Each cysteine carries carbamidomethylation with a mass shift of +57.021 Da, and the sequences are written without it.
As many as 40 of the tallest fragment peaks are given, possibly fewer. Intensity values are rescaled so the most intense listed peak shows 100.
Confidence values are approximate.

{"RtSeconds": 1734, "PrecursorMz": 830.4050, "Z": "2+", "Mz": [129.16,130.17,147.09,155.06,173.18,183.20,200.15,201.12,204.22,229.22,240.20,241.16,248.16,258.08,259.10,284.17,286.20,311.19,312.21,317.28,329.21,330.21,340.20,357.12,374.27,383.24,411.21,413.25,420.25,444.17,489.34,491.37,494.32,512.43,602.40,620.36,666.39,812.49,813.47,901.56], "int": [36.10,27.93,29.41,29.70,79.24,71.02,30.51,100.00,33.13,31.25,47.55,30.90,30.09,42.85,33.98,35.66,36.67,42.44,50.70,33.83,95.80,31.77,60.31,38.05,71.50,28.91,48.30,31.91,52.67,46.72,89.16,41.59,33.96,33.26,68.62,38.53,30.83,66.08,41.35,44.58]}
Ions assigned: b2 at 201.12, b3 at 329.21, a2 at 173.18, y4 at 420.25, b3-NH3 at 312.21, y9 at 901.56, b3-H2O at 311.19, y5 at 491.37, y6 at 620.36, y1-H2O at 129.16, y13²⁺ at 666.39, y2 at 248.16, y1 at 147.09, b4-NH3 at 383.24
Candidate: AEQAEETAPIEATATK (high)
Mods: none
Theoretical neutral mass: 1658.7999 Da
Precursor mass error: -2.7 ppm
Explained intensity: 38%
Species: Homo sapiens
Cleavage: one end was not made by the enzyme
Residues the ladder does not order: A1-E2, A4-T7, A8-I10, T13-A14

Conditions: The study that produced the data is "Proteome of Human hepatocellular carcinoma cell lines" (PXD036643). Species: Homo sapiens. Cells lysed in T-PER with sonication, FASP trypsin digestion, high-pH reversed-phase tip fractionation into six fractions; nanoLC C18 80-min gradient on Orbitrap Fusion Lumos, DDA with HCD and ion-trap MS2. Cleavage enzyme: trypsin. Acquired with HCD fragmentation. Expect fragment mass errors of up to 0.5 m/z.